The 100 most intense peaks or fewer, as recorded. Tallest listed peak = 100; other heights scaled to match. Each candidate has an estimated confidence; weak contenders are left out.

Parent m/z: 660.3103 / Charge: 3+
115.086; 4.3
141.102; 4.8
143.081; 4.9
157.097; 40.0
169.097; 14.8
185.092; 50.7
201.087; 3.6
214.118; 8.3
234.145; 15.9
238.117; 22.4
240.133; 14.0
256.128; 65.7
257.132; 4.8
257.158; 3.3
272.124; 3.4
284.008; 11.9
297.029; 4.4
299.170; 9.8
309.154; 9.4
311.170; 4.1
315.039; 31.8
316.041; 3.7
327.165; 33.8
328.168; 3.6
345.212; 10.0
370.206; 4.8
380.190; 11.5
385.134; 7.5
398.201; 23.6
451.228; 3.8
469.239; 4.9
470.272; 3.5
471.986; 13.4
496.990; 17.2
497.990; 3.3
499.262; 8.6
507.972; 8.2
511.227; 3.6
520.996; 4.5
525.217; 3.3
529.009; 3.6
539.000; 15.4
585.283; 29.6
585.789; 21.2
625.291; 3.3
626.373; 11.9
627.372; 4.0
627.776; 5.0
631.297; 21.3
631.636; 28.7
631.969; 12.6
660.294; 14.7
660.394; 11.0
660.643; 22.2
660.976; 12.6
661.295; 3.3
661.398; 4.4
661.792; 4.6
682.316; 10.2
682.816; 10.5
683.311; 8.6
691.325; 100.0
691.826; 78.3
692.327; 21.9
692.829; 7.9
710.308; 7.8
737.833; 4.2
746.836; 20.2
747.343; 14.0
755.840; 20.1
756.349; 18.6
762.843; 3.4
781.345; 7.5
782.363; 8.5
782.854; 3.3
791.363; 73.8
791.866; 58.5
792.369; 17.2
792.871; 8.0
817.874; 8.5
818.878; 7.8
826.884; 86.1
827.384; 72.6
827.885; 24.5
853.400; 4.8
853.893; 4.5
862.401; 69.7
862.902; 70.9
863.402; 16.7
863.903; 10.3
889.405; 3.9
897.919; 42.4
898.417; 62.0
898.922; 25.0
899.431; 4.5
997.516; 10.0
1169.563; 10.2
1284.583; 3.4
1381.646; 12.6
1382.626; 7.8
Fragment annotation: 234.15 is y2, 470.27 is y4, 626.37 is y5, 997.52 is y8, 499.26 is y8^2+, 1169.56 is y10, 585.28 is y10^2+, 1284.58 is y11, 1381.65 is y12, 691.33 is y12^2+, 755.84 is y13^2+, 791.36 is y14^2+, 826.88 is y15^2+, 862.40 is y16^2+, 897.92 is y17^2+, 631.30 is y18^3+, 185.09 is b2, 256.13 is b3, 327.17 is b4, 398.20 is b5, 469.24 is b6, 682.32 is y12-H2O^2+, 682.82 is y12-NH3^2+, 746.84 is y13-H2O^2+, 782.36 is y14-H2O^2+, 782.85 is y14-NH3^2+, 817.87 is y15-H2O^2+, 853.40 is y16-H2O^2+, 889.41 is y17-NH3^2+, 238.12 is b3-H2O, 309.15 is b4-H2O, 380.19 is b5-H2O, 451.23 is b6-H2O, 157.10 is a2, 299.17 is a4, 370.21 is a5, 115.09 is internal AA-CO, 141.10 is internal PA-CO, 143.08 is internal AA, 169.10 is internal PA, 201.09 is internal AE, 214.12 is internal AAA, 240.13 is internal PAA, 272.12 is internal AAE, 311.17 is internal PAAA, 385.13 is internal PDGD, 257.13 is b3 13C, 328.17 is b4 13C, 585.79 is y10^2+ 13C, 627.37 is y5 13C, 631.64 is y18^3+ 13C, 631.97 is y18^3+ 13C2, 691.83 is y12^2+ 13C, 692.33 is y12^2+ 13C2, 692.83 is y12^2+ 13C3, 747.34 is y13-H2O^2+ 13C, 791.87 is y14^2+ 13C, 792.37 is y14^2+ 13C2, 792.87 is y14^2+ 13C3, 827.38 is y15^2+ 13C, 827.89 is y15^2+ 13C2, 862.90 is y16^2+ 13C, 863.40 is y16^2+ 13C2, 863.90 is y16^2+ 13C3, 898.42 is y17^2+ 13C, 898.92 is y17^2+ 13C2, 899.43 is y17^2+ 13C3
Possible identities: {"SPAAAAEPDGDQQDRHVSK": "99%"}
Elemental formula: C80H127N27O32; Precursor error: -2.5 ppm; Intensity explained: 84%; Bond coverage: 13 of 18; Protein's organism: Homo sapiens; Observed mass: 1977.909 Da

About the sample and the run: In terms of species, the sample is from Homo sapiens. Peptides were generated by digestion with trypsin. Fragmentation was carried out by HCD.